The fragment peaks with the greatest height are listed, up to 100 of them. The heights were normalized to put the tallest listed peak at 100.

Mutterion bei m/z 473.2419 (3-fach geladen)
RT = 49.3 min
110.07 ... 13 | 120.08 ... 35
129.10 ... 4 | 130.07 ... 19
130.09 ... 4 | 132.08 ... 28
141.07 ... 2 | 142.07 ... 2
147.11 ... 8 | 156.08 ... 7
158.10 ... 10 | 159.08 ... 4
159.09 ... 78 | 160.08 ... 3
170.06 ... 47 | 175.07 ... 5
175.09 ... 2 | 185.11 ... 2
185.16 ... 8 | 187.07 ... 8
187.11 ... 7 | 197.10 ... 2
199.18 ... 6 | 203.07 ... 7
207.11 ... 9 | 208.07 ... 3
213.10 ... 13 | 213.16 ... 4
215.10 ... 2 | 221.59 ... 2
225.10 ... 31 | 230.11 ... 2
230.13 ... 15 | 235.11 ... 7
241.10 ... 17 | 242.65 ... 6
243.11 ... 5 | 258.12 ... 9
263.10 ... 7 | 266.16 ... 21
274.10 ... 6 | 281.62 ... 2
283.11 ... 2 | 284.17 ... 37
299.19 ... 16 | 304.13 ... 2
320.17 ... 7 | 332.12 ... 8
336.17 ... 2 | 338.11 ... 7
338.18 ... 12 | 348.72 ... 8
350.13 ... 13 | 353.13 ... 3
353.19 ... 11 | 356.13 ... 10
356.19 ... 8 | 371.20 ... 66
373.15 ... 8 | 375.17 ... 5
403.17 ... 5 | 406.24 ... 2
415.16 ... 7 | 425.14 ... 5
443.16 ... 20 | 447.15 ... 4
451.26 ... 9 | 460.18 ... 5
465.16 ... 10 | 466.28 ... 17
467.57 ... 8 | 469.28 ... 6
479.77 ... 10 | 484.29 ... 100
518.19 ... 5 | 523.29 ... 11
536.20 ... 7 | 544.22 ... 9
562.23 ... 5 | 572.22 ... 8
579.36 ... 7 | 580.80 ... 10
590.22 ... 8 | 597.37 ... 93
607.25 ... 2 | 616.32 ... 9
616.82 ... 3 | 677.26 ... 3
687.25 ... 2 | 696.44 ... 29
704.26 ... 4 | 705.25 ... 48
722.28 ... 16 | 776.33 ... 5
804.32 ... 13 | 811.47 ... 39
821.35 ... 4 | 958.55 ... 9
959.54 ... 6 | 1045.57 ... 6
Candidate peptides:
  WADSFDVLLSHK (very high, 99%)
Formula: C66H96N16O19
Theoretical neutral mass: 1416.7038 Da
Error: +0.1 ppm
Source protein: Regulator of G-protein signaling 8 (RGS8, P57771)
Protein positions: 53-64
Observed mass: 1416.704 Da
What each peak is:
- 110.07: immonium H
- 120.08: immonium F
- 129.10: y(1)-H2O
- 130.09: y(1)-NH3
- 147.11: y(1)
- 159.09: immonium W
- 175.07: int. DS-CO
- 185.16: int. VL-CO
- 187.07: int. AD
- 187.11: int. DV-CO
- 197.10: int. SH-CO
- 203.07: int. DS
- 207.11: int. SF-CO
- 213.16: int. VL
- 215.10: int. DV
- 225.10: int. SH
- 230.13: a(2)
- 235.11: int. SF
- 242.65: y(4) 2+
- 258.12: b(2)
- 263.10: int. FD
- 266.16: y(2)-H2O
- 274.10: int. ADS
- 284.17: y(2)
- 299.19: y(5) 2+
- 320.17: int. LSH-H2O
- 332.12: int. DSF-H2O
- 338.18: int. LSH
- 348.72: y(6) 2+
- 350.13: int. DSF
- 353.19: y(3)-H2O
- 371.20: y(3)
- 373.15: b(3)
- 406.24: y(7) 2+
- 451.26: int. LLSH
- 460.18: b(4)
- 465.16: int. DSFD
- 466.28: y(4)-H2O
- 467.57: precursor-NH3 3+
- 479.77: y(8) 2+
- 484.29: y(4)
- 523.29: y(9) 2+
- 579.36: y(5)-H2O
- 580.80: y(10) 2+
- 597.37: y(5)
- 607.25: b(5)
- 616.32: y(11) 2+
- 696.44: y(6)
- 722.28: b(6)
- 811.47: y(7)
- 821.35: b(7)
- 1045.57: y(9)

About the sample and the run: Organism(s): Homo sapiens. Enzymatic digestion was performed using trypsin. Ion dissociation was performed by HCD.